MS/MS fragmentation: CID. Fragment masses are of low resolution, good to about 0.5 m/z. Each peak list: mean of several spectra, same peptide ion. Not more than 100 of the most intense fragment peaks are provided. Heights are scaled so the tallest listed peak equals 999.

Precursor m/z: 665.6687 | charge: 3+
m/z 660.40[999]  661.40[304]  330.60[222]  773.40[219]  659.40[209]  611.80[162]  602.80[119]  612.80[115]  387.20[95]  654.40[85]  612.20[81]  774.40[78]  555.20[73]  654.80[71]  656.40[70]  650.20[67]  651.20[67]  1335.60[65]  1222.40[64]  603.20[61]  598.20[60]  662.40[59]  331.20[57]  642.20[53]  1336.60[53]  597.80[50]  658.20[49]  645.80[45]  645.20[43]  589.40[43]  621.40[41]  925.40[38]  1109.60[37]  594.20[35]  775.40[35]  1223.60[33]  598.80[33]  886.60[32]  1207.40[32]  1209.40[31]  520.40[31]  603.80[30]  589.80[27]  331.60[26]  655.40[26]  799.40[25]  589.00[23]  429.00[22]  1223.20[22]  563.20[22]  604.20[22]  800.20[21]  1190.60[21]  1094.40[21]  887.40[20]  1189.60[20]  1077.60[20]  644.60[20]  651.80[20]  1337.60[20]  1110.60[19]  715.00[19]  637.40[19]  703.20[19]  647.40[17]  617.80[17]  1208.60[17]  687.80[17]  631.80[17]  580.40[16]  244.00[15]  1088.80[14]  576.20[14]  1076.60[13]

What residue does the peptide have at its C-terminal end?
Lysine, symbol K.

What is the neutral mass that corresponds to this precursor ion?
1993.984 Da, from (m/z − 1.00728) × 3.

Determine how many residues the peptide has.
Its length is 18 residues.

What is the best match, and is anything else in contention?
KDYLTGDNSDIIPTDTVK - 0.99

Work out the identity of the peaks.
563.20 -> y5 | 660.40 -> y6 +P | 773.40 -> y7 +I | 387.20 -> y7++ | 886.60 -> y8 +I | 520.40 -> b4 | 621.40 -> b5 +T | 1109.60 -> b10 | 555.20 -> b10++ | 1222.40 -> b11 +I | 611.80 -> b11++ | 1335.60 -> b12 +I | 602.80 -> b11-H2O++ | 330.60 -> y6++ or b6-H2O++ | 659.40 -> y12++ or b12-H2O++ | 661.40 -> y6 isotope | 774.40 -> y7 isotope | 887.40 -> y8 isotope | 1110.60 -> b10 isotope | 1336.60 -> b12 isotope

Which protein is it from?
Uricase (uox, Q6DG85), residues 50 to 67.

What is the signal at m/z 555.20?
Identity of m/z 555.20: b10++ - the first 10 residues (KDYLTGDNSD), charge 2+.

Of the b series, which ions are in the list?
b4, b5, b10, b11 and b12.

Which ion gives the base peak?
At m/z 660.40 the ion is y6, which denotes the last 6 residues (PTDTVK), charge 1+.